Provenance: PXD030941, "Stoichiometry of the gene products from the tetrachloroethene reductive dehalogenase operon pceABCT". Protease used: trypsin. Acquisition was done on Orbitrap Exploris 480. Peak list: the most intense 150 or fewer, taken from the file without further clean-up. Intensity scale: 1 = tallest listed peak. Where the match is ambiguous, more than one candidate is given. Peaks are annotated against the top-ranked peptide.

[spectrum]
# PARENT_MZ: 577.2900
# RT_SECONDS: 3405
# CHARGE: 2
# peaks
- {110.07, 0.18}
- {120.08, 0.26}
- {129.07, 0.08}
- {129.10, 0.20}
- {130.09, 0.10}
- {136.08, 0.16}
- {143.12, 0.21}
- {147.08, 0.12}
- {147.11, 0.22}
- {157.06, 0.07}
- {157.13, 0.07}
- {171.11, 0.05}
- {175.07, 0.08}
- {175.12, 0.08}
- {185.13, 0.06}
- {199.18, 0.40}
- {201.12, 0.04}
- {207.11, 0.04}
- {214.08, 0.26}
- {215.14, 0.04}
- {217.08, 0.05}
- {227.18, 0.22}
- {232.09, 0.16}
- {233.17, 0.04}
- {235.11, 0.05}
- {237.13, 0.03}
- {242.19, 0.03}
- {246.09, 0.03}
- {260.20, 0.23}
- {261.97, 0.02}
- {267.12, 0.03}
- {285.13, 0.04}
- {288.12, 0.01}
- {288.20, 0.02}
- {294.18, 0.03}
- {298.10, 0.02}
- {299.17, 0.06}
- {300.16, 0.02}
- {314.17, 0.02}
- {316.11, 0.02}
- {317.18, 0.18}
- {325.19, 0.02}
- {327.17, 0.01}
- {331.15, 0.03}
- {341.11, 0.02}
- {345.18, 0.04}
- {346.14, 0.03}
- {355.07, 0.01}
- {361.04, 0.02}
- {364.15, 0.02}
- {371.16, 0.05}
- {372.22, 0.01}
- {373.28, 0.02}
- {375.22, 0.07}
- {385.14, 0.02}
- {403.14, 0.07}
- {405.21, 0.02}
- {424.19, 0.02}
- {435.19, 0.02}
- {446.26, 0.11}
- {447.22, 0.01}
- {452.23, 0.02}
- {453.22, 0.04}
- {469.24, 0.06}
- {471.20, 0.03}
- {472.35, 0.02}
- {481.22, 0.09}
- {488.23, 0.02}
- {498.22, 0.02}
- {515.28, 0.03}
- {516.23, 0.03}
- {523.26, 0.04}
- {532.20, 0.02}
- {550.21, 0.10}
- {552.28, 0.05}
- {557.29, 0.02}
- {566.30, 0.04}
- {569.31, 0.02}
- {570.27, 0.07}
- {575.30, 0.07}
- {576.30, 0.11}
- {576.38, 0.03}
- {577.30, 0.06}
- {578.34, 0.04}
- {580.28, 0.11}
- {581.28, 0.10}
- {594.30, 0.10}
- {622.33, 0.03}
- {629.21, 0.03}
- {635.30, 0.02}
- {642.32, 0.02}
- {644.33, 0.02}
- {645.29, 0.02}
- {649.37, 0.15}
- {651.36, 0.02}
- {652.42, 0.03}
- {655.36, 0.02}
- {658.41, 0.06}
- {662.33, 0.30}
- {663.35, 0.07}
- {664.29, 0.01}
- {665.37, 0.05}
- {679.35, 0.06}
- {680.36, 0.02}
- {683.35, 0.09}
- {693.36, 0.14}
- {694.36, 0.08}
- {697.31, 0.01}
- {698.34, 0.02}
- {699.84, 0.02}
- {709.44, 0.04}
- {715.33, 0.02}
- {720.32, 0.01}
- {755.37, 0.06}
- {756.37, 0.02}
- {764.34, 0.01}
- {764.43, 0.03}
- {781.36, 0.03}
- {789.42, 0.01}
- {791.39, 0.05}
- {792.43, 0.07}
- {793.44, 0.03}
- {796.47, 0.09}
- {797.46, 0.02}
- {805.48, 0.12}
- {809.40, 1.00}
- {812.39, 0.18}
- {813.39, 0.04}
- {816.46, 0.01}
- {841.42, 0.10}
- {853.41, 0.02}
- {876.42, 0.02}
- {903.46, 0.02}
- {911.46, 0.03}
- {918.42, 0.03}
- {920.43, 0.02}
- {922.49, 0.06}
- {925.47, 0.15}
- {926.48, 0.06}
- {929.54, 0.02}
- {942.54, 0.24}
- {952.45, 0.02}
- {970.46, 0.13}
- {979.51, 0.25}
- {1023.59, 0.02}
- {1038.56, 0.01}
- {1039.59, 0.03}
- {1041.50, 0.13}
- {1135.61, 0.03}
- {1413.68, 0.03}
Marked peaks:
y1 +K: 147.11
y2 +L: 260.20
y3 +D: 375.22
y4 +A: 446.26
y5 +E: 575.30
y6 +S: 662.33
y7 +F: 809.40
y8 +I: 922.49
y9 +G: 979.51
b2 +SS: 175.07
b3 +G: 232.09
b4 +I: 345.18
y1-H2O: 129.10
y1-NH3: 130.09
y2-H2O: 242.19
y5-H2O: 557.29
y6-H2O: 644.33
y7-H2O: 791.39
b2-H2O: 157.06
b3-H2O: 214.08
b4-H2O: 327.17
a2: 147.08
a4: 317.18
int. SEA: 288.12
int. EAD-H2O: 298.10
int. ADL: 300.16
int. EAD: 316.11
int. FSE-H2O: 346.14
int. FSE: 364.15
int. SEAD: 403.14
int. SGIF: 405.21
int. FSEA: 435.19
immonium F: 120.08
Peptide: SSGIFSEADLK
P(correct): 0.99
Chemical formula: C50H80N12O19; Calculated mass: 1152.5663 Da; Neutral mass: 1152.565 Da; Order taken from the database: none
Probable second peptide in the scan: NPHFADVLLK, 2+, precursor 577.32. Ions: y3 373.28, y4 472.35, y6 658.41, y7 805.48, y8 942.54, y9 1039.59